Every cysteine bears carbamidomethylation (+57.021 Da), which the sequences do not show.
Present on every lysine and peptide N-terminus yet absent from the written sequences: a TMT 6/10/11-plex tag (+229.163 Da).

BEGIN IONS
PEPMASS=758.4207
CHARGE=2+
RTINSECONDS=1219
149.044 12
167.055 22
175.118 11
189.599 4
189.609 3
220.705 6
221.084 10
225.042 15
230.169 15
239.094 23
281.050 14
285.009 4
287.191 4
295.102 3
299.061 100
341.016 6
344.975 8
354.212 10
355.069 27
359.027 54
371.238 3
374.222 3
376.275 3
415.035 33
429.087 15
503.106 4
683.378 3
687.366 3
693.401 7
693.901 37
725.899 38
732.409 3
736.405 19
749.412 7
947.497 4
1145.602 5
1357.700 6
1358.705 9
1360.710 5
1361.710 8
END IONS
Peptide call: GSGTSLTGGPTPVR - 90%
Modified residues: only the fixed ones | Chemical formula: C61[13C]4H111N18[15N]O22 | Calculated monoisotopic mass: 1514.8256 Da | Precursor mass error: +0.8 ppm | Measured neutral mass: 1514.827 Da | Order taken from the database: G3-L6, P10-T11, P12-V13
Assigned peaks: 175.118 [y_1]; 230.169 [intact tag]; 287.191 [b_1]; 354.212 [y_3-NH3]; 371.238 [y_3]; 374.222 [b_2]; 683.378 [y_7]; 732.409 [b_6]; 749.412 [p-H2O++]; 947.497 [b_9]; 1145.602 [b_11]

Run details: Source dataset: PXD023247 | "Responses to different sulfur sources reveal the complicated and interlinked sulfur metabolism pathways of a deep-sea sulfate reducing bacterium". Species of origin: Oceanidesulfovibrio marinus. Sample conditions: run type: fraction series; strain: CS1; material: cells. Protease used: trypsin. For these measurements the instrument was Q Exactive Plus and fragmentation was done by HCD.